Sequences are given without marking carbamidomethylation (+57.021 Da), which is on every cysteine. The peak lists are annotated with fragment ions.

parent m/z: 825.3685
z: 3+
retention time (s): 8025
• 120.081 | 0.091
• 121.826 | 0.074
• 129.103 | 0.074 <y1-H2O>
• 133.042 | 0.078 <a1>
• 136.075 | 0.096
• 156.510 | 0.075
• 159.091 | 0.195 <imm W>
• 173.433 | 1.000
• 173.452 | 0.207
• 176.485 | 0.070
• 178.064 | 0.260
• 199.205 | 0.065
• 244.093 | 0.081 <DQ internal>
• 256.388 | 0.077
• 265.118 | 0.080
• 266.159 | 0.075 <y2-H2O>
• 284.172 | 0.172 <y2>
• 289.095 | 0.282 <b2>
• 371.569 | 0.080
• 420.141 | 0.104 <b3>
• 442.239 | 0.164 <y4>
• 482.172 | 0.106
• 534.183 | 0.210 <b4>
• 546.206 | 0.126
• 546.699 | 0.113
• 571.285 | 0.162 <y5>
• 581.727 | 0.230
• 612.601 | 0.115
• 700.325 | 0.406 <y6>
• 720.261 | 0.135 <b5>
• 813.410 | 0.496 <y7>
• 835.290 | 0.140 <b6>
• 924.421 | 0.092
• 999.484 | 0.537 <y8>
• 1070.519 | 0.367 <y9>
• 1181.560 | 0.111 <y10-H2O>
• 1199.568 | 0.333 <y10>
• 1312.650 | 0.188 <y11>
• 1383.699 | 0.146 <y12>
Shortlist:
1) CQMNWDQQALEAWLEESAHK, secure
Modified residues: only the fixed ones
Formula: C106H156N30O35S2
Mass error: +1.9 ppm
Share of listed intensity explained: 60%
Bond coverage: 15 of 19
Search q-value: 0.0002
Source protein: Coiled-coil domain-containing protein 39 (Ccdc39, Q9D5Y1)
Taxon: Mus musculus
Neutral mass: 2473.084 Da

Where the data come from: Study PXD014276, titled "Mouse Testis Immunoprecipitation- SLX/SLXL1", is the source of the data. The biological material was derived from Mus musculus. Immunoprecipitation of SLX/SLXL1 from mouse testis lysate followed by mass spectrometry. Testes from wild type, Slx knockout, Slxl1 knockout and double knockout males were compared to identify interacting proteins. The proteins were cleaved with trypsin. Fragmentation technique: HCD.